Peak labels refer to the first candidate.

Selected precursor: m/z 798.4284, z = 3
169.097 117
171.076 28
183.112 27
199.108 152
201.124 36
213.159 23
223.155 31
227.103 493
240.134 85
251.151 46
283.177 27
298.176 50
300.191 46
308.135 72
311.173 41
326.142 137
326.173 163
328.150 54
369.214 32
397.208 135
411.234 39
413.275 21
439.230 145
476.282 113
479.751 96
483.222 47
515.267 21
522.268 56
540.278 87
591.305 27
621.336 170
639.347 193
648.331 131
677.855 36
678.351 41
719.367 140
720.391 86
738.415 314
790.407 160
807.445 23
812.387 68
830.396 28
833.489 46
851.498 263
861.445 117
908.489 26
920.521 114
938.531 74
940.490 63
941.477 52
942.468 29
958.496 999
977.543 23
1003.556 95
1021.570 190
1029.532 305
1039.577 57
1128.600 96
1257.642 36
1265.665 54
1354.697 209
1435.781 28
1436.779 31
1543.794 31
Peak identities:
| m/z | ion |
|---|---|
| 476.282 | y4 |
| 591.305 | y5 |
| 648.331 | y6 |
| 719.367 | y7 |
| 790.407 | y8 |
| 861.445 | y9 |
| 958.496 | y10 |
| 479.751 | y10^2 |
| 1029.532 | y11 |
| 515.267 | y11^2 |
| 1128.600 | y12 |
| 1257.642 | y13 |
| 1354.697 | y14 |
| 677.855 | y14^2 |
| 326.142 | b3 |
| 439.230 | b4 |
| 540.278 | b5 |
| 639.347 | b6 |
| 738.415 | b7 |
| 851.498 | b8 |
| 938.531 | b9 |
| 1039.577 | b10 |
| 1265.665 | b12 |
| 1435.781 | b14 |
| 940.490 | y10-H2O |
| 171.076 | b2-H2O |
| 308.135 | b3-H2O |
| 522.268 | b5-H2O |
| 621.336 | b6-H2O |
| 311.173 | b6-H2O^2 |
| 833.489 | b8-H2O |
| 920.521 | b9-H2O |
| 1021.570 | b10-H2O |
| 411.234 | a4 |
| 169.097 | internal AP |
| 183.112 | internal TV-H2O |
| 199.108 | internal TP |
| 201.124 | internal TV |
| 213.159 | internal VL |
| 223.155 | internal HI-CO |
| 227.103 | internal PE |
| 240.134 | internal APA |
| 251.151 | internal HI |
| 300.191 | internal TVV |
| 326.173 | internal PEV |
| 328.150 | internal TPE |
| 397.208 | internal PEVA |
| 413.275 | internal ITVV |
| 483.222 | internal PAAAGD |
| 678.351 | y14^2 isotope |
| 1436.779 | b14 isotope |
Suggested sequence: TSHITVVLSTPEVAPAAAGDSNKK, firm, 99%
Mods: none; Chemical formula: C103H173N29O36; Calculated monoisotopic mass: 2392.2598 Da; Share of listed intensity explained: 92%; Bond coverage: 18 of 23; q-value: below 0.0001; Observed mass: 2392.263 Da; Residues the ladder does not order: T1-H3, S21-K24

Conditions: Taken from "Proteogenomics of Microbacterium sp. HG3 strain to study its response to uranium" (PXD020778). The specimen is from Microbacterium sp. Experimental condition: strain: HG3. The proteins underwent trypsin digestion. Tandem mass spectra were obtained on Q Exactive HF.